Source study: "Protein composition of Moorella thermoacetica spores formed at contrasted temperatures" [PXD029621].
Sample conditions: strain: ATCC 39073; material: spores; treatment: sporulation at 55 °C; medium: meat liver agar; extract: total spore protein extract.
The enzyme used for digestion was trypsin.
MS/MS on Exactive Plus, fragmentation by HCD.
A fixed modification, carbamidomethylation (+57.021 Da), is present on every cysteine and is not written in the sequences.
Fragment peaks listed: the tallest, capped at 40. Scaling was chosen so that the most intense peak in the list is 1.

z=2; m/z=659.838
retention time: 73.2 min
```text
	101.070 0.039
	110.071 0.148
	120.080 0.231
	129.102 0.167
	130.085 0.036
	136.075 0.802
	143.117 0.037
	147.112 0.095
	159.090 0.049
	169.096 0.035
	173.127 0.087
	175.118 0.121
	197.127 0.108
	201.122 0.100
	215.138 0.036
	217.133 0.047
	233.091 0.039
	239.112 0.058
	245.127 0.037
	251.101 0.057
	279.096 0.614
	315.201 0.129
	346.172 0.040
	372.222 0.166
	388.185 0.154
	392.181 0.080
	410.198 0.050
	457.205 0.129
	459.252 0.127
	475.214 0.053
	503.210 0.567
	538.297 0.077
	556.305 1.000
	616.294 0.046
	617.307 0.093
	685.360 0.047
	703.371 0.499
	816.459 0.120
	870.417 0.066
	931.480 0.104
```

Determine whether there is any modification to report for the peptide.
Yes, the peptide is modified: cyclisation to pyroglutamate on the N-terminus.

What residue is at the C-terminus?
K, lysine.

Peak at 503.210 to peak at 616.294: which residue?
Peak-to-peak difference 113.084; matches leucine or isoleucine (L/I), residue mass 113.084.

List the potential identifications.
[Gln->pyro-Glu]-QIYDLFPSGPAK
Chance of being right: 0.99

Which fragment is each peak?
101.070 is imm Q, 120.080 is imm F, 129.102 is y1-18, 130.085 is y1-17, 136.075 is imm Y, 147.112 is y1, 169.096 is internal-PA, 197.127 is a2, 201.122 is y2-17, 217.133 is internal-FP-28, 245.127 is internal-FP, 251.101 is internal-YD-28, 279.096 is internal-YD, 315.201 is y3, 372.222 is y4, 388.185 is b3, 392.181 is internal-IYD, 410.198 is internal-PSGPA, 459.252 is y5, 475.214 is a4, 503.210 is b4, 538.297 is y6-18, 556.305 is y6, 616.294 is b5, 685.360 is y7-18, 703.371 is y7, 816.459 is y8, 931.480 is y9

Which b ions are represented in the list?
b3, b4 and b5.

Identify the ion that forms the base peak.
The peak at m/z 556.305 is assigned to y6, which represents the last 6 residues (PSGPAK), charge 1+.

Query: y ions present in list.
y1, y3, y4, y5, y6, y7, y8 and y9.

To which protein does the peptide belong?
DsrC-like protein (Moth_1632, Q2RI05), residues 79 to 90.